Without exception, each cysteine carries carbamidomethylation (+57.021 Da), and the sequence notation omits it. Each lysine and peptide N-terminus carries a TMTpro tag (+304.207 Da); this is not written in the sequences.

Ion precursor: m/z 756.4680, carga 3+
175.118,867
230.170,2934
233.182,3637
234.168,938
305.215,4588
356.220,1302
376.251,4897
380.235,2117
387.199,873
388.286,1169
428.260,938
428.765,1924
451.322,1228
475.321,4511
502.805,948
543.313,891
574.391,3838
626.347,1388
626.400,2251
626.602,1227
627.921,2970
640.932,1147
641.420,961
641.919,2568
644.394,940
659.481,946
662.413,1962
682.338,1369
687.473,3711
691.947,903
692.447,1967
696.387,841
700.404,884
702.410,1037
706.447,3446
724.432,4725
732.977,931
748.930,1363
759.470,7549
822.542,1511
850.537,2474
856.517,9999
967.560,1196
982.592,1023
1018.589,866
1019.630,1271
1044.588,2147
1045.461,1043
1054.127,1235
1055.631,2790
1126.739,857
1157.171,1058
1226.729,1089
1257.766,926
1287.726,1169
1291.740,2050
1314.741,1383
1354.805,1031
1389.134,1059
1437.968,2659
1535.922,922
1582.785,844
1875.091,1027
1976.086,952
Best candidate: AVVIYKEPPPNK
Confidence: 99%
Modified residues: only the fixed ones; Chemical formula: C88[13C]21H178N18[15N]6O26; Theoretical neutral mass: 2266.3871 Da; Intensity explained: 47%; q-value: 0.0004; Source protein: Long-chain-fatty-acid--CoA ligase ACSBG1 (ACSBG1, Q96GR2); Protein positions: 231-242; Organism: Homo sapiens; Observed mass: 2266.382 Da; Order taken from the database: P10-N11
Fragment assignments:
305.215	cleaved tag
376.251	b1
380.235	y4 2+
428.765	y5 2+
451.322	y1
475.321	b2
574.391	b3
641.919	b6 2+
659.481	a4
662.413	y3
687.473	b4
706.447	b7 2+
759.470	y4
822.542	a5
850.537	b5
856.517	y5
967.560	y6-H2O

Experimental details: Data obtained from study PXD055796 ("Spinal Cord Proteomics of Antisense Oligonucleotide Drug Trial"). The biological source of the sample is Homo sapiens. Sample details: run type: fraction series; material: spinal cord tissue; extract: high-pH reversed-phase peptide fraction; fraction: 28. The proteins had been digested by trypsin. Run on Orbitrap Astral, fragmented with HCD.